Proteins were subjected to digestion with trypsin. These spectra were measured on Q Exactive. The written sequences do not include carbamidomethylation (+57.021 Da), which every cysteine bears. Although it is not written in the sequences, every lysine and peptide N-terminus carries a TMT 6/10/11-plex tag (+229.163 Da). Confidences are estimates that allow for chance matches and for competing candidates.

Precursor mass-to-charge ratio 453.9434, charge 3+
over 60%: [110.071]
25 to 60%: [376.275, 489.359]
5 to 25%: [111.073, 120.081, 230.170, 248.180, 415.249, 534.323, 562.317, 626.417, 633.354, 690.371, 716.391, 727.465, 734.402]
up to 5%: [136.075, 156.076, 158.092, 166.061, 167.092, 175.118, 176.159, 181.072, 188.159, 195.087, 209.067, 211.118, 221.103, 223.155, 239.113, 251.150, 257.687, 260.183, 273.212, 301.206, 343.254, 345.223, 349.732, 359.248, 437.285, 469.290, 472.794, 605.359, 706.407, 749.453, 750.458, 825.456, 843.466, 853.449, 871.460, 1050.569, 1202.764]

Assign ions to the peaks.
376.28 (y1 +K), 489.36 (y2 +L), 626.42 (y3 +H), 727.47 (y4 +T), 301.21 (b1 +A), 415.25 (b2 +N), 562.32 (b3 +F), 633.35 (b4 +A), 734.40 (b5 +T), 871.46 (b6 +H), 359.25 (y1-NH3), 716.39 (b5-H2O), 853.45 (b6-H2O), 273.21 (a1), 534.32 (a3), 605.36 (a4), 706.41 (a5), 843.47 (a6), 211.12 (internal TH-CO), 221.10 (internal TH-H2O), 223.16 (internal HL-CO), 239.11 (internal TH), 251.15 (internal HL), 110.07 (imm(H)), 120.08 (imm(F)), 230.17 (whole tag), 111.07 (imm(H) M+1)

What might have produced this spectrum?
ANFATHLK (99%)

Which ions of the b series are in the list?
b1, b2, b3, b4, b5 and b6.

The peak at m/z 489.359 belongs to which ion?
m/z 489.359, ion y2, the last 2 residues (LK), charge 1+.

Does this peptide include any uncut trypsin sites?
None.

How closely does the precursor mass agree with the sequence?
A theoretical m/z of 453.9431 puts the error at +0.6 ppm.